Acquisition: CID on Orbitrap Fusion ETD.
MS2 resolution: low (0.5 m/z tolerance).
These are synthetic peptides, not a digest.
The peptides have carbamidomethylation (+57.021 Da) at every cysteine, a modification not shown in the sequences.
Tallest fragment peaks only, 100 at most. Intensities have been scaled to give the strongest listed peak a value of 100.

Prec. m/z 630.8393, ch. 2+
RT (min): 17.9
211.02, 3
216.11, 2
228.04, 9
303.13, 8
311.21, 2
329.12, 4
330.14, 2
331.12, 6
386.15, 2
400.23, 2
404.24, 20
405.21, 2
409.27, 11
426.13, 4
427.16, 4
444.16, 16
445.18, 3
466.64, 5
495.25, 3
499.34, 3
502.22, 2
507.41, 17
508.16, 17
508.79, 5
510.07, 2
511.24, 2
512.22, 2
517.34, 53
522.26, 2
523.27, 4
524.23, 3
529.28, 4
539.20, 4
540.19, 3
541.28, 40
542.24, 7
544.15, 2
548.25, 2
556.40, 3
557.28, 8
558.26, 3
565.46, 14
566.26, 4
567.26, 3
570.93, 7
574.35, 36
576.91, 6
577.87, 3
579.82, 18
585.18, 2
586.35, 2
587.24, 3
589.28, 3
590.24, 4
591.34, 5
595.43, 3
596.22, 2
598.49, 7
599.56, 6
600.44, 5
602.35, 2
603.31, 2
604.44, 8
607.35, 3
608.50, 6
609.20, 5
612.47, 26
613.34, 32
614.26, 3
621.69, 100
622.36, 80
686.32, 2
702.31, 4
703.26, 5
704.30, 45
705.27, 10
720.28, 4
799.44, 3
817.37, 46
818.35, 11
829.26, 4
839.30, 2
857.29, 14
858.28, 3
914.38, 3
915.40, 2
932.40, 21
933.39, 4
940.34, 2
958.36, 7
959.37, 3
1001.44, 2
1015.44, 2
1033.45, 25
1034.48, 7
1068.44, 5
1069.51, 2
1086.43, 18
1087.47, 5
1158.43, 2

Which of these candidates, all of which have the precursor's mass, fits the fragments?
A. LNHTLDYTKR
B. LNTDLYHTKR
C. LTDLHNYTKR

Answer B: LNTDLYHTKR.

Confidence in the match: 99%
Labelled peaks:
303.13 → y2 +KR
404.24 → y3 +T
541.28 → y4 +H
704.30 → y5 +Y
817.37 → y6 +L
409.27 → y6^2
932.40 → y7 +D
1033.45 → y8 +T
517.34 → y8^2
574.35 → y9^2 +N
228.04 → b2 +LN
329.12 → b3 +T
444.16 → b4 +D
557.28 → b5 +L
720.28 → b6 +Y
857.29 → b7 +H
958.36 → b8 +T
1086.43 → b9 +K
386.15 → y3-H2O
523.27 → y4-H2O
686.32 → y5-H2O
799.44 → y6-H2O
914.38 → y7-H2O
1015.44 → y8-H2O
565.46 → y9-H2O^2
211.02 → b2-NH3
426.13 → b4-H2O
539.20 → b5-H2O
702.31 → b6-H2O
703.26 → b6-NH3
839.30 → b7-H2O
940.34 → b8-H2O
1068.44 → b9-H2O
621.69 → precursor-H2O^2
405.21 → y3+i
445.18 → b4+i
542.24 → y4+i
558.26 → b5+i
705.27 → y5+i
818.35 → y6+i
858.28 → b7+i
933.39 → y7+i
959.37 → b8+i
1034.48 → y8+i
1087.47 → b9+i